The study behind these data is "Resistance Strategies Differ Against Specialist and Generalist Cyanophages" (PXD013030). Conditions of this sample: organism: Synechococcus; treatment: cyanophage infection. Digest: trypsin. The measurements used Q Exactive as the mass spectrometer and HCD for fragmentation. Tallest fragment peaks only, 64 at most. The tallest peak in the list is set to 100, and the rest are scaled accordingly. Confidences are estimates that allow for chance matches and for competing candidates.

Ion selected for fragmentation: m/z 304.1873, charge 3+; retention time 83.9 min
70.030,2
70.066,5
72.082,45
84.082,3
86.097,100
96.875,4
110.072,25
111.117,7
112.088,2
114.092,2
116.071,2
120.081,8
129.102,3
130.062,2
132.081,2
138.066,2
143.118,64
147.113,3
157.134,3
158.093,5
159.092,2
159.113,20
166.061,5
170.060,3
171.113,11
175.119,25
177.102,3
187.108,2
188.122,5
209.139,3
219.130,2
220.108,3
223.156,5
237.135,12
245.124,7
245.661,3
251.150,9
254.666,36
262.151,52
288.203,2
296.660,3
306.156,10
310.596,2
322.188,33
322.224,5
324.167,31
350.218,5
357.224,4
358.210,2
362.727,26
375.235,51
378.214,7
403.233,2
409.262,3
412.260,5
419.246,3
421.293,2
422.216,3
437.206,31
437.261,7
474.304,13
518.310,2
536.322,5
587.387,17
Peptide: SVHLVLSR
Reliability: 0.99
Other possibilities: none found
Modifications: none
Molecular formula: C40H71N13O11
Monoisotopic mass: 909.5396 Da
Mass error: +0.5 ppm
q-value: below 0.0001
Observed mass: 909.540 Da
Residues whose order the peaks leave open: none
Peak labels:
- 72.08: Imm-V
- 86.10: Imm-L/I
- 110.07: Imm-H
- 112.09: Imm-R-17
- 158.09: y1-17
- 159.11: a2
- 175.12: y1
- 187.11: b2
- 188.12: y3(2+)
- 209.14: int VH-28
- 219.13: b4(2+)
- 223.16: int HL-28
- 237.14: int VH
- 245.12: y2-17
- 251.15: int HL
- 262.15: y2
- 306.16: b3-18
- 324.17: b3
- 350.22: int VHL
- 357.22: y3-18
- 358.21: y3-17
- 362.73: y6(2+)
- 375.24: y3
- 412.26: y7(2+)
- 474.30: y4
- 518.31: b5-18
- 536.32: b5
- 587.39: y5